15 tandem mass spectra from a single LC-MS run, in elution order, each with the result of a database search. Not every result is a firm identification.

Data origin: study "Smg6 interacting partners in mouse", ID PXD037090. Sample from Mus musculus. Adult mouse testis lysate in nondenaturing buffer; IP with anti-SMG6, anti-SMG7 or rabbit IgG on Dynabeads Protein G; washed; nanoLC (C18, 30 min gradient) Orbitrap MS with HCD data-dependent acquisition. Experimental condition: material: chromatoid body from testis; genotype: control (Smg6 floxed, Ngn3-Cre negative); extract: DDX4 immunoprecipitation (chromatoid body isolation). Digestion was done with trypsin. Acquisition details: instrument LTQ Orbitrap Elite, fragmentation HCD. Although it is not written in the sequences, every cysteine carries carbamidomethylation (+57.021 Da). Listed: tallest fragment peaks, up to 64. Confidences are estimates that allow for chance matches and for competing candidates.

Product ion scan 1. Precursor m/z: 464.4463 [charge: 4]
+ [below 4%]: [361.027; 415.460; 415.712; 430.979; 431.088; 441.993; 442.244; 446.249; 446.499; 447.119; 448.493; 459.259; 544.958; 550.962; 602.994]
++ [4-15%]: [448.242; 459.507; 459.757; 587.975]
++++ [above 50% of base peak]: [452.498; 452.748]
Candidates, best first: no peptide assigned

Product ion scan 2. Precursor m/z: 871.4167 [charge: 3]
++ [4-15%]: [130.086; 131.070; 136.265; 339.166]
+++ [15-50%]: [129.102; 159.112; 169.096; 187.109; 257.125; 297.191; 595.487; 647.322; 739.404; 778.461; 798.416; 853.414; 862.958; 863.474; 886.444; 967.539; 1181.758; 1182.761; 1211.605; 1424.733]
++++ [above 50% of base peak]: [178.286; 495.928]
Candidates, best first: unknown

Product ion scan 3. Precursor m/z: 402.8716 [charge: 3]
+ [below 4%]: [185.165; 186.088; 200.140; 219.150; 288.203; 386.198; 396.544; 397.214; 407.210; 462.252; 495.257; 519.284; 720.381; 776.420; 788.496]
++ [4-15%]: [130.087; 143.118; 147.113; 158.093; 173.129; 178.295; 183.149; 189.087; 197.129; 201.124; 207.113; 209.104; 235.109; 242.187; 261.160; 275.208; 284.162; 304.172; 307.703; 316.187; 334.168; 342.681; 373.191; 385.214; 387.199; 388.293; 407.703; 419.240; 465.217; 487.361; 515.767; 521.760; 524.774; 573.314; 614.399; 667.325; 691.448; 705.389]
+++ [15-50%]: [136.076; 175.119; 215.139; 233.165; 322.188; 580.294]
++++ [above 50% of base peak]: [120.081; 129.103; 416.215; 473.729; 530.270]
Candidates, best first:
1. FLDFSHRER, probability 85%
Modifications: none | Protein match: SAFB-like transcription modulator (Sltm, Q8CH25) | Order not shown by the fragments: S5-E8
Fragment matches:
ion	m/z
immonium F	120.08
y1-NH3	158.09
y1	175.12
internal FS-CO	207.11
a2	233.17
internal FS	235.11
b2	261.16
y5-NH3++	334.17
y5++	342.68
y6-H2O++	407.21
y6-NH3++	407.70
y6++	416.22
y7-NH3++	465.22
y7++	473.73
y8-NH3++	521.76
y8++	530.27
y4-NH3	580.29
y5-NH3	667.33

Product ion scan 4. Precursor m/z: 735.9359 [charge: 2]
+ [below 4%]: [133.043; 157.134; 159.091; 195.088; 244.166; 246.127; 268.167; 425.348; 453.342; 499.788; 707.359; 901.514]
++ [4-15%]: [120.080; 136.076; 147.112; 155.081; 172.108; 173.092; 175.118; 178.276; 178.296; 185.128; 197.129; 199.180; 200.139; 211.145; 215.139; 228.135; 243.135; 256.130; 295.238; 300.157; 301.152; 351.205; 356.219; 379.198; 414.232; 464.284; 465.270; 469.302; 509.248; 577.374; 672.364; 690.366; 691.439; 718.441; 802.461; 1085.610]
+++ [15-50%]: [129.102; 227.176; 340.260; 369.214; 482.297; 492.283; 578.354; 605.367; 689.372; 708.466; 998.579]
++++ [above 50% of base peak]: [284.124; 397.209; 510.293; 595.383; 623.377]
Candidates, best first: unknown

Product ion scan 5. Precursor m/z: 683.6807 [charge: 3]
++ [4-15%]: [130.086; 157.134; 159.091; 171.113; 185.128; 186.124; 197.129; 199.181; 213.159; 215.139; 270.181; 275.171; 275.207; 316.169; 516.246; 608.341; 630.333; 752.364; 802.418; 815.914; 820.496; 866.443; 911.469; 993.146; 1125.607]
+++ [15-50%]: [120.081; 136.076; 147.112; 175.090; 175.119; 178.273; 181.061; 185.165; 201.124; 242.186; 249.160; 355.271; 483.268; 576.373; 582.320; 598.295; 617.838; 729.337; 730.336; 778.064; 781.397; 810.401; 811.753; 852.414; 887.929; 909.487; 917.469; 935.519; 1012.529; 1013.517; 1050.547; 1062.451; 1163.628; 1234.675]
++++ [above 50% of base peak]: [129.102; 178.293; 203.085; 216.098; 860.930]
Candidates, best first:
1. SQITWDNPKELEGYIQK, probability 90%
Modifications: none | Protein match: Cytoplasmic dynein 2 heavy chain 1 (Dync2h1, Q45VK7) | Order not shown by the fragments: S1-Q2, W5-E12, G13-I15
Fragment matches:
ion	m/z
y1-H2O	129.10
y1-NH3	130.09
immonium Y	136.08
y1	147.11
immonium W	159.09
b2	216.10
y2	275.17
internal ITWD	516.25
b5-H2O	598.30
y5	608.34
y13++	810.40
y14-NH3++	852.41
y14++	860.93
b15++	887.93
y15++	917.47
Another precursor seems to contribute: MALDDMISTLKK/2 at m/z 683.36, with b2 203.09, y2 275.21, b3 316.17, y5 576.37, y7 820.50, y8 935.52, y9 1050.55, y10 1163.63, y11 1234.68

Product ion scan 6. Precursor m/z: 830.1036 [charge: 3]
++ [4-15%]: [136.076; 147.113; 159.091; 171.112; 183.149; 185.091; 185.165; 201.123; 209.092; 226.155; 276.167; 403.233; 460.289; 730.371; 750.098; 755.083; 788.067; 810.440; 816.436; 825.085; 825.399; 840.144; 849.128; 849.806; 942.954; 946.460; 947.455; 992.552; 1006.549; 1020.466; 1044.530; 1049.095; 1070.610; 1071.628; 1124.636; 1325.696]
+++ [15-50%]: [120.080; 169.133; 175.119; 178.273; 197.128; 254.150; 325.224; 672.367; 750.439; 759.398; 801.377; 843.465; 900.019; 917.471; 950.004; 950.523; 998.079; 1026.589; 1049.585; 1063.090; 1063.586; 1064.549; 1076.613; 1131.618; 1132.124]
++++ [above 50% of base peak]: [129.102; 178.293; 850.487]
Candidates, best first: no reliable match

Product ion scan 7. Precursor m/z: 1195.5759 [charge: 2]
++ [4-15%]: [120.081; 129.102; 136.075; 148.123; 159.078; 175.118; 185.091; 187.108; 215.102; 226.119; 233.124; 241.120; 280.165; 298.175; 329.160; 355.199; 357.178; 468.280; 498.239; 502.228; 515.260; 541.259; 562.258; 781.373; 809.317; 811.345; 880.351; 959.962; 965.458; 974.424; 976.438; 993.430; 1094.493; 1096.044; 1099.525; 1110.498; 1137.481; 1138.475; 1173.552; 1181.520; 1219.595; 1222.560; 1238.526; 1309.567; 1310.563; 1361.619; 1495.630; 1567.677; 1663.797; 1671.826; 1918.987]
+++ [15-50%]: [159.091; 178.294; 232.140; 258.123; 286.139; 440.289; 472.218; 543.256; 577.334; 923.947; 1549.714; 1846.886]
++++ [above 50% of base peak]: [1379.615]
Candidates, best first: unassigned
Several fragments fit a peptide of similar m/z: DVAWAPSIGLPTSTIASCSQDGR/2 at m/z 1195.07, with y1 175.12, b2 215.10, y2 232.14, b3 286.14, b4 472.22, b5 543.26, y5 562.26, y7 809.32, y10 1094.49, y11 1181.52, y13 1379.62, y18 1846.89

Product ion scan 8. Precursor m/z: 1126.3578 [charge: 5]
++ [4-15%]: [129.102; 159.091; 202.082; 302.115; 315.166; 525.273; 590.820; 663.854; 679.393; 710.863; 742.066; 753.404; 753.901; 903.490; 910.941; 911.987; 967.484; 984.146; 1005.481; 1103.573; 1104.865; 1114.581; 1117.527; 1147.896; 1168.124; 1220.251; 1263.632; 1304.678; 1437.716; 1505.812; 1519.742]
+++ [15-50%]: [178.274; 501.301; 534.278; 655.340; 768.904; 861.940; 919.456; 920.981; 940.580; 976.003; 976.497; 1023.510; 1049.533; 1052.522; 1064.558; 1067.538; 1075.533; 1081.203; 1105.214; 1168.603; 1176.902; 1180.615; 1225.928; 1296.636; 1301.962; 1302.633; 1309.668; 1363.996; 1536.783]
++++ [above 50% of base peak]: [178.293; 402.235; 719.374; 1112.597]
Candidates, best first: no peptide assigned

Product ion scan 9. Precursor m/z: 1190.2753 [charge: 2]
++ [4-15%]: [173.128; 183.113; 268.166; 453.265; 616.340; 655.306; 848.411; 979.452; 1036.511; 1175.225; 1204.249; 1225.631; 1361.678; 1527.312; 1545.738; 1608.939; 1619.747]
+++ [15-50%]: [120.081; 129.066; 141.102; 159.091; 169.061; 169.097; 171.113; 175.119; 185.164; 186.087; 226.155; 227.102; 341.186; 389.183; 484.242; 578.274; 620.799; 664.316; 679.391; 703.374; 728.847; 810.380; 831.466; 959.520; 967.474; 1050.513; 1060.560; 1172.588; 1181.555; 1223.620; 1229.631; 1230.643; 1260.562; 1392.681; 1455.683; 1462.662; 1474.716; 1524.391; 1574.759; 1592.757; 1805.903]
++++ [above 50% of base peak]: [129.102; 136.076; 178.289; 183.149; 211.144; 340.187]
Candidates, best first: no reliable match

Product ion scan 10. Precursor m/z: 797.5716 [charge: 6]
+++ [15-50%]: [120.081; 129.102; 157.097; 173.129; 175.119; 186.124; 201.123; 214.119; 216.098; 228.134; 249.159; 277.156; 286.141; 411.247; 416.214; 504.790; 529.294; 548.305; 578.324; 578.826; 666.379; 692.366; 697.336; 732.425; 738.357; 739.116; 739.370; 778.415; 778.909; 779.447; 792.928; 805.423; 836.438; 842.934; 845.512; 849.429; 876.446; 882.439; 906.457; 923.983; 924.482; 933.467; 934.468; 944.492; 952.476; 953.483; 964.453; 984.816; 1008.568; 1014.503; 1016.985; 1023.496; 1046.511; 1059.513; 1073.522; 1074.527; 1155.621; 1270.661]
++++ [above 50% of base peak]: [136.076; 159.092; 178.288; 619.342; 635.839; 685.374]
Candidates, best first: unknown

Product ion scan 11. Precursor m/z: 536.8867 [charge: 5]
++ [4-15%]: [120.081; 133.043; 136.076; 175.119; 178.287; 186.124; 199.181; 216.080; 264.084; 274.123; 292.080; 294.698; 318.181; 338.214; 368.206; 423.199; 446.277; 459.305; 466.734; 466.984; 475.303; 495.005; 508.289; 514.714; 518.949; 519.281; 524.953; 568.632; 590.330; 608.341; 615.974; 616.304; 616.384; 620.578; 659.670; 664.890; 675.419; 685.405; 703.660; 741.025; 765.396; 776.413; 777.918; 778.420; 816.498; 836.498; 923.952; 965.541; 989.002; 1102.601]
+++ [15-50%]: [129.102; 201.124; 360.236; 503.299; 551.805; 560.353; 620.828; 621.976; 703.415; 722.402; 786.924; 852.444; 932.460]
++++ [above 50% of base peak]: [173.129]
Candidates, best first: unknown
Several fragments fit a peptide of similar m/z: SLGKFGIICMEDLIHEIYTVGKR/5 at m/z 536.69, with y1 175.12, b2 201.12, y3 360.24, y4 459.31, y5 560.35, b6 590.33, b7 703.42, b8 816.50, y7 836.50, y8 965.54, y9 1102.60

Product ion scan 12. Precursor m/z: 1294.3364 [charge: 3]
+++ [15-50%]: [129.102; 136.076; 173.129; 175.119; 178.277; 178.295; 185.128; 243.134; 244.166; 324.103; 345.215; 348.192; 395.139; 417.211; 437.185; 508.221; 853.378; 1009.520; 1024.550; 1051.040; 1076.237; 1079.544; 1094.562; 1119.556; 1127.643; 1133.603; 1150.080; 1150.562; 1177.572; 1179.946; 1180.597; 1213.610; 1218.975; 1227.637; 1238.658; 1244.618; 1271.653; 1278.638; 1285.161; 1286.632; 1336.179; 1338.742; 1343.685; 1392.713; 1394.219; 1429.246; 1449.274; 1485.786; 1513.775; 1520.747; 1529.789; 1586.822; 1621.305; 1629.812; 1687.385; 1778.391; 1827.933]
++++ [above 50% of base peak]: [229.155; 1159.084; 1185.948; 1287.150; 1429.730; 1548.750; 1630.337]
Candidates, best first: unidentified

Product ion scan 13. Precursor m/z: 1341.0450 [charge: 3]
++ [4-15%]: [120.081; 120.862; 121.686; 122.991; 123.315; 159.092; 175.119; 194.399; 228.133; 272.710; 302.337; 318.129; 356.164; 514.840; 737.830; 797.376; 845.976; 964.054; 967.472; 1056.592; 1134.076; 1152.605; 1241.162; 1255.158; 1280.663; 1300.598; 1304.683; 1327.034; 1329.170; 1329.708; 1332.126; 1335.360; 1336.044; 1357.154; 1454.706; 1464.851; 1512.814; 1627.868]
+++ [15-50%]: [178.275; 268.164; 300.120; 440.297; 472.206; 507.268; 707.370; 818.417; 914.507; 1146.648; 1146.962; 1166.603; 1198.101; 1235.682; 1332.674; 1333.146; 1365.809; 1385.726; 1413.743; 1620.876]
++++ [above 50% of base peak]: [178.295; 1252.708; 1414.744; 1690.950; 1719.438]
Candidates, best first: no reliable match

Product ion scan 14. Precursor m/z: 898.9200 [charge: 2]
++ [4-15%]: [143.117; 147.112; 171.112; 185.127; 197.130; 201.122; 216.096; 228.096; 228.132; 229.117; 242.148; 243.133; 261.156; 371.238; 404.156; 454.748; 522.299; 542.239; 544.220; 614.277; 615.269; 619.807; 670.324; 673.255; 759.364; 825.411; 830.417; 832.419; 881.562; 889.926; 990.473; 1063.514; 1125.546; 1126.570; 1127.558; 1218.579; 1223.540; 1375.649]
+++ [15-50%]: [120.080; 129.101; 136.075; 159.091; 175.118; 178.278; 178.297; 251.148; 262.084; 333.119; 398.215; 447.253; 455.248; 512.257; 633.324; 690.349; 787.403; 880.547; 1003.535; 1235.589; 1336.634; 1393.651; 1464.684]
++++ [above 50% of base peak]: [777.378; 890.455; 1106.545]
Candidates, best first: not identified

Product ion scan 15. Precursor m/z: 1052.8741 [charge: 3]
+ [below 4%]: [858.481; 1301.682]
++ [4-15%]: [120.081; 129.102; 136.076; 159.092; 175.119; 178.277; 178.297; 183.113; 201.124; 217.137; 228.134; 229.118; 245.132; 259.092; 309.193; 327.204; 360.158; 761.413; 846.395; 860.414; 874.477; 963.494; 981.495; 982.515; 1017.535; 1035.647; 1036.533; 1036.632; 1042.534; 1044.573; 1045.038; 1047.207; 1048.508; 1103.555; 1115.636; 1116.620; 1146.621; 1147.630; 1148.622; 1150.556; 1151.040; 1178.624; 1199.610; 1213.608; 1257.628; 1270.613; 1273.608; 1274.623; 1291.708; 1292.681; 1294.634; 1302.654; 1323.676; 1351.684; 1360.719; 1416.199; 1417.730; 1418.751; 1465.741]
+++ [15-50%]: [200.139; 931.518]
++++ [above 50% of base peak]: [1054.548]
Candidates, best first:
1. QVVEGGYEVLNMKGYTSWAIGLSVTDLAR, probability 60%
Fragment matches:
ion	m/z
immonium Y	136.08
immonium W	159.09
y1	175.12
a2	200.14
b2	228.13
b3-H2O	309.19
b3	327.20
y7	761.41
y9	931.52
precursor-NH3+++	1047.21
y11	1115.64